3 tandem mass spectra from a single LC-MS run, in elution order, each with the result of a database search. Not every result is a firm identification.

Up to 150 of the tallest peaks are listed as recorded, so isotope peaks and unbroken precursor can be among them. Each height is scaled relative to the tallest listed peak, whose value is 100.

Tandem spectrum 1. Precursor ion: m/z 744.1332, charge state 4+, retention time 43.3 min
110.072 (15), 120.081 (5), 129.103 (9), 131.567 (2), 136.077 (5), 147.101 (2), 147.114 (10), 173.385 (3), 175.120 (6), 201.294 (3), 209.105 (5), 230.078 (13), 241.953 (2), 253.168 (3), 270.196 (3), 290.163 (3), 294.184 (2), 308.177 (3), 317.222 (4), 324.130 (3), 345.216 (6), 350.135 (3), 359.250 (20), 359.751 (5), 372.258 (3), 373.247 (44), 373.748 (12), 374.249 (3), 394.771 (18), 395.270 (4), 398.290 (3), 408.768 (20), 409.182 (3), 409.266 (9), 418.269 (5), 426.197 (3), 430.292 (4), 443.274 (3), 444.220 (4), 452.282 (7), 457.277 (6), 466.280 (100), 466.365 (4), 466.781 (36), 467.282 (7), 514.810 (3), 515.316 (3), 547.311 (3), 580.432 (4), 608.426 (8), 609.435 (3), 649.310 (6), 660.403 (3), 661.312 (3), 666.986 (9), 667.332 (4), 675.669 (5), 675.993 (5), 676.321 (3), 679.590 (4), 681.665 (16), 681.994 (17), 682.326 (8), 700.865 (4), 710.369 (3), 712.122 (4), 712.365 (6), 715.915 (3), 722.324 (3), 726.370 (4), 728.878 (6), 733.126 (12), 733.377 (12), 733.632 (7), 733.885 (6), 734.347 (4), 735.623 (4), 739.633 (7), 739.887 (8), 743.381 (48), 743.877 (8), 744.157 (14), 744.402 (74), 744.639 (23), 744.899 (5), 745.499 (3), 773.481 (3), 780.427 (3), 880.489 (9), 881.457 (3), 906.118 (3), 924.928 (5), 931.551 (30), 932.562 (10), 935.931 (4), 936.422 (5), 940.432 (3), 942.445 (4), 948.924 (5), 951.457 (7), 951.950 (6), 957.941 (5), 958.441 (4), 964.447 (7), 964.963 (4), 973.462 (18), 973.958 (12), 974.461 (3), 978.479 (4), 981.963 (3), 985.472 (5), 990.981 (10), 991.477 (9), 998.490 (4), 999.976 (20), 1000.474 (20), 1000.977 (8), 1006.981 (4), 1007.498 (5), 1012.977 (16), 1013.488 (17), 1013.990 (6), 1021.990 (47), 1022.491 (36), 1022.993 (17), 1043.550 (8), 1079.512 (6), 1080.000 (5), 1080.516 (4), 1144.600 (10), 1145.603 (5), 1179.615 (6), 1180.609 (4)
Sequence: LRKPIHADPPSFAEQSTSAEILETGIK with a calcium ion in place of two protons (+37.947 Da) (unlocalised) [0.90]
Annotated peaks: [(466.280, "b8^2+"), (1021.990, "y19^2+"), (373.247, "b6^2+"), (1022.491, "y19^2+ 13C"), (466.781, "b8^2+ 13C"), (931.551, "b8"), (408.768, "b7^2+"), (973.462, "y18^2+"), (1022.993, "y19^2+ 13C2"), (1012.977, "y19-H2O^2+"), (110.072, "imm H"), (373.748, "b6^2+ 13C"), (973.958, "y18^2+ 13C"), (932.562, "b8 13C"), (147.114, "y1"), (409.266, "b7^2+ 13C"), (129.103, "y1-H2O"), (739.887, "p-NH3^4+"), (608.426, "b5"), (964.447, "y18-H2O^2+"), (739.633, "p-H2O^4+"), (467.282, "b8^2+ 13C2"), (1079.512, "y20^2+"), (457.277, "b8-H2O^2+"), (418.269, "y4"), (120.081, "imm F"), (209.105, "HA internal"), (924.928, "y17^2+"), (317.222, "y3"), (734.347, "b20^3+"), (964.963, "y18-NH3^2+"), (580.432, "a5"), (270.196, "b2"), (253.168, "b2-NH3"), (374.249, "b6^2+ 13C2"), (515.316, "b9^2+ 13C"), (773.481, "y7"), (660.403, "y6"), (514.810, "b9^2+"), (547.311, "y5"), (324.130, "HAD internal"), (398.290, "b3"), (715.915, "b13^2+"), (974.461, "y18^2+ 13C2"), (780.427, "b14^2+")]

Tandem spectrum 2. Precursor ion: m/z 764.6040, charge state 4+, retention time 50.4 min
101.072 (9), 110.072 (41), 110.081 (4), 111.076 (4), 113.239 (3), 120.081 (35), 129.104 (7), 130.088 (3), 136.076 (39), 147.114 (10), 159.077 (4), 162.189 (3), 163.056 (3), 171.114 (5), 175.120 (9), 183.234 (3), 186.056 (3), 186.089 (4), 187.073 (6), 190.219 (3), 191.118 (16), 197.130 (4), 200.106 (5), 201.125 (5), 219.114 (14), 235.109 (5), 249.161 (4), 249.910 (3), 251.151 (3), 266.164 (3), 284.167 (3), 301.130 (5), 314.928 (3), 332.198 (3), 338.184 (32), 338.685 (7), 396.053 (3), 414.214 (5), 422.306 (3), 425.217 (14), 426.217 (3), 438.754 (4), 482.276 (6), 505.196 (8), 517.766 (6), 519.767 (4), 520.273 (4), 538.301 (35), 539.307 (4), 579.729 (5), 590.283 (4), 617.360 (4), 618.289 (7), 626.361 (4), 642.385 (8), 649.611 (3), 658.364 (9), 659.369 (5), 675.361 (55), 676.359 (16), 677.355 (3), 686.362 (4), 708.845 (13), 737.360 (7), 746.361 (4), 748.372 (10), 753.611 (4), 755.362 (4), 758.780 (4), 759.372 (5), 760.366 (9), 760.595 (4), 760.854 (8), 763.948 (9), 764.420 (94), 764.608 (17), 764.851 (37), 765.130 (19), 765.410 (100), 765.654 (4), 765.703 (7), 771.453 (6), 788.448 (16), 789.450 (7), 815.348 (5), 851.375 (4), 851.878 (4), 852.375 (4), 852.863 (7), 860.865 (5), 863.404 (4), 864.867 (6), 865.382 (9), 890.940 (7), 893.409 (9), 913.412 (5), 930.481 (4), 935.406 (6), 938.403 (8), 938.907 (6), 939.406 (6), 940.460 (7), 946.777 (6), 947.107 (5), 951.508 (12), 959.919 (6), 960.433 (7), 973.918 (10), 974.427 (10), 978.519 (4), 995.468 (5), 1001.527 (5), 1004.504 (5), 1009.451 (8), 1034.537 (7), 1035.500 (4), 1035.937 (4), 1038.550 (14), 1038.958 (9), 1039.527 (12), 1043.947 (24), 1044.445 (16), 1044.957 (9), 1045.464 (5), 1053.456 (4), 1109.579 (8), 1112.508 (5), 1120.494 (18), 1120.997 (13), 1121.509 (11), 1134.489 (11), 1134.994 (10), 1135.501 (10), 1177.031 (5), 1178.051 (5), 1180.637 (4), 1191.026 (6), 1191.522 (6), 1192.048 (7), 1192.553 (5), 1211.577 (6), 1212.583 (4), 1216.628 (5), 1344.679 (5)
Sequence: FAVANYTEHSLGSGSSTQAASYIHLSYR plus a calcium ion in place of two protons (+37.947 Da), site not determined [0.40]
Annotated peaks: [(675.361, "y5"), (110.072, "imm H"), (136.076, "imm Y"), (120.081, "imm F"), (538.301, "y4"), (338.184, "y2"), (1043.947, "b21-H2O^2+"), (764.608, "p^4+"), (1044.445, "b21-H2O^2+ 13C"), (788.448, "y6"), (191.118, "a2"), (676.359, "y5 13C"), (1038.550, "y8"), (219.114, "b2"), (425.217, "y3"), (951.508, "y7"), (1134.489, "b22^2+"), (1134.994, "b22^2+ 13C"), (973.918, "b19^2+"), (1135.501, "b22^2+ 13C2"), (974.427, "b19^2+ 13C"), (175.120, "y1"), (101.072, "imm Q"), (1109.579, "y9"), (938.403, "b18^2+"), (789.450, "y6 13C"), (939.406, "b18^2+ 13C2"), (938.907, "b18^2+ 13C"), (1191.026, "b23^2+"), (1191.522, "b23^2+ 13C"), (913.412, "y25^3+"), (579.729, "b10^2+"), (171.114, "AV internal"), (200.106, "QA internal"), (414.214, "YIH internal"), (201.125, "SL internal"), (186.089, "AN internal"), (111.076, "imm H 13C"), (159.077, "AS internal"), (539.307, "y4 13C"), (251.151, "IH internal"), (426.217, "y3 13C")]

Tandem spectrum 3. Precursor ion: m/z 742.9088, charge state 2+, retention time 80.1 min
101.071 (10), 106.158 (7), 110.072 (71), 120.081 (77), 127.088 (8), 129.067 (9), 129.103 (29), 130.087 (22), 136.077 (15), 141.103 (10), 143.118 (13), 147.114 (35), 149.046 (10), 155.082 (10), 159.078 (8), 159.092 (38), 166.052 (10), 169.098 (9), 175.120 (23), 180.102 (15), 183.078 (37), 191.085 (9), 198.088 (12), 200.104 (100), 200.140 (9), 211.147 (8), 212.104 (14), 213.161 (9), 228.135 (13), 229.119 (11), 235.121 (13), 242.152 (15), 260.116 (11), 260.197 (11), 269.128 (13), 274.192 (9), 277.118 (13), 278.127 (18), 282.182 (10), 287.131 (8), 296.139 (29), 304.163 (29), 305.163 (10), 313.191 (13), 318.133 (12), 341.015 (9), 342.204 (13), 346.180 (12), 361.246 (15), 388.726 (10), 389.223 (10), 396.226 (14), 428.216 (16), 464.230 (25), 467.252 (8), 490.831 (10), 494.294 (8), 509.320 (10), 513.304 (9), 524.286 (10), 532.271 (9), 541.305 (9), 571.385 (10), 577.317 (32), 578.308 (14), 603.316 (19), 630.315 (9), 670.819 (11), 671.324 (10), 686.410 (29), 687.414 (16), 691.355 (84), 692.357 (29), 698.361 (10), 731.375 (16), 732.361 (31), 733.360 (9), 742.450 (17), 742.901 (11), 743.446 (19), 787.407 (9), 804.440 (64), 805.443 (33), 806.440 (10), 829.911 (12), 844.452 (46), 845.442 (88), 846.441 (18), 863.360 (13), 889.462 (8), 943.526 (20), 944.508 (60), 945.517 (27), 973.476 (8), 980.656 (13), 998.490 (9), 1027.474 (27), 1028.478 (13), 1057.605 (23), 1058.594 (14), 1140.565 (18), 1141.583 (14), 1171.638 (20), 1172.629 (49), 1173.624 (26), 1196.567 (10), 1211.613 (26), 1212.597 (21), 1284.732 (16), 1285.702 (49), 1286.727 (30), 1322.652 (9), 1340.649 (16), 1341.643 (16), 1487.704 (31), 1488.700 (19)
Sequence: AQLDLVIEALN(deam)ER [0.98]
Annotated peaks: [(200.104, "b2"), (845.442, "y7"), (944.508, "y8"), (1172.629, "y10"), (1285.702, "y11"), (183.078, "b2-NH3"), (732.361, "y6"), (304.163, "y2"), (945.517, "y8 13C"), (1173.624, "y10 13C"), (1057.605, "y9"), (175.120, "y1"), (603.316, "y5"), (846.441, "y7 13C"), (428.216, "b4"), (578.308, "y10-NH3^2+"), (313.191, "b3"), (342.204, "LDL internal"), (742.901, "p^2+"), (101.071, "imm Q"), (305.163, "y2 13C"), (541.305, "b5"), (532.271, "y4"), (733.360, "y6 13C"), (513.304, "a5"), (287.131, "y2-NH3")]

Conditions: Source organism: Saccharomyces cerevisiae. Conditions of this sample: material: mitochondria; genotype: fmp40 deletion; method: Orbitrap Exploris 480, DDA positive mode. The protein sample was treated with trypsin for digestion. Fragmentation by HCD.